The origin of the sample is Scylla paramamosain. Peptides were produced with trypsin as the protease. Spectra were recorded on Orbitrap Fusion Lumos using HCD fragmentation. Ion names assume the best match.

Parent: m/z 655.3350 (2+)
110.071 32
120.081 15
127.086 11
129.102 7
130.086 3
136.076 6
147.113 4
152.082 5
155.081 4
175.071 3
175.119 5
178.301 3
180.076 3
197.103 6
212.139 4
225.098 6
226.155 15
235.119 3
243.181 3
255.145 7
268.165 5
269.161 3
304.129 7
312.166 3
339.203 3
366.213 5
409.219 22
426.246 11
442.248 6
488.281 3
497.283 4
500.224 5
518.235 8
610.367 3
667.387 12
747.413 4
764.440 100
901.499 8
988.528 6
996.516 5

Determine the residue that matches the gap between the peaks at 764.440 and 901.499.
Taking the difference yields 137.059, in agreement with histidine (H), residue mass 137.059.

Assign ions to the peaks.
110.071 -> imm H | 120.081 -> imm F | 127.086 -> internal PG-CO | 155.081 -> internal PG | 175.071 -> b2 | 175.119 -> y1 | 197.103 -> internal SH-CO | 225.098 -> internal SH | 235.119 -> internal HP | 255.145 -> y2-NH3 | 268.165 -> internal PGL | 304.129 -> b3-H2O | 312.166 -> y3-NH3 | 339.203 -> internal PGLA | 409.219 -> y4-NH3 | 426.246 -> y4 | 497.283 -> y5 | 610.367 -> y6 | 667.387 -> y7 | 747.413 -> y8-NH3 | 764.440 -> y8 | 901.499 -> y9 | 988.528 -> y10

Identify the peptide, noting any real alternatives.
SSFSHPGLAPGPR, confident, 99%

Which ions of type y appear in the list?
y1, y4, y5, y6, y7, y8, y9 and y10.